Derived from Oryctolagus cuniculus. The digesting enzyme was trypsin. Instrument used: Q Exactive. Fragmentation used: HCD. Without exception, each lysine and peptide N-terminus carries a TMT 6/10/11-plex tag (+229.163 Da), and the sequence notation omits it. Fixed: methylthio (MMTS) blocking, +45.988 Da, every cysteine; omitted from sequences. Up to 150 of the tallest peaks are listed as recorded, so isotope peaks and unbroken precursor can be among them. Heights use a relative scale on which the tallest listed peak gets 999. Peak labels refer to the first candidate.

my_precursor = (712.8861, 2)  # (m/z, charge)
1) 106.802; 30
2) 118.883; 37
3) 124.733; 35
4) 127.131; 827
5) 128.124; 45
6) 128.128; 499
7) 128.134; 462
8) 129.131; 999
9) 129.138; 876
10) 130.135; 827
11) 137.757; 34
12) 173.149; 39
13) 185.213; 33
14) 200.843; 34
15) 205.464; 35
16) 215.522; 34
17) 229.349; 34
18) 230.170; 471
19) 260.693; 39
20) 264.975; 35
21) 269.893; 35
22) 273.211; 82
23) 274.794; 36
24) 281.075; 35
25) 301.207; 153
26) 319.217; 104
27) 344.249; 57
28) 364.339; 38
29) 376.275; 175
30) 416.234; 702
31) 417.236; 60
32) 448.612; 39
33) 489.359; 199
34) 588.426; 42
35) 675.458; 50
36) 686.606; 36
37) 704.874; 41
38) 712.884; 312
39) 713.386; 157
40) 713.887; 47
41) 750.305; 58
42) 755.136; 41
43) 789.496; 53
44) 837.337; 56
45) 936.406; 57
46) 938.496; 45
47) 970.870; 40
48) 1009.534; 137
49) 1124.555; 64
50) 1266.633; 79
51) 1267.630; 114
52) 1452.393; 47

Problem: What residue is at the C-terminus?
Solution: Lysine [K].

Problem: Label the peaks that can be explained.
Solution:
reporter 129.131
reporter 129.138
reporter 127.131
reporter 130.135
b2 416.234
reporter 128.128
intact tag 230.170
reporter 128.134
p++ 712.884
y2 489.359
y1 376.275
p++ iso1 713.386
b1 301.207
y7 1009.534
a1 273.211
y8 1124.555
b2 iso1 417.236
b5 750.305
b7 936.406
b6 837.337
y5 789.496
y4 675.458
p++ iso2 713.887
y6 938.496
reporter 128.124
y3 588.426

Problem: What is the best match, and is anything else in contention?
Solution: AN[Deamidated]ACNSVIK
Probability: 0.99

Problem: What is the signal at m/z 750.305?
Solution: m/z 750.305 corresponds to b5, i.e. the first 5 residues (ANACN), charge 1+.

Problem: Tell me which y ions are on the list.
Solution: y1, y2, y3, y4, y5, y6, y7 and y8.

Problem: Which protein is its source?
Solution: Sarcoplasmic/endoplasmic reticulum calcium ATPase 2 (ATP2A2, P20647), residues 468 to 476 (shared; other genes: 1).

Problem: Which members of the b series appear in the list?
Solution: b1, b2, b5, b6 and b7.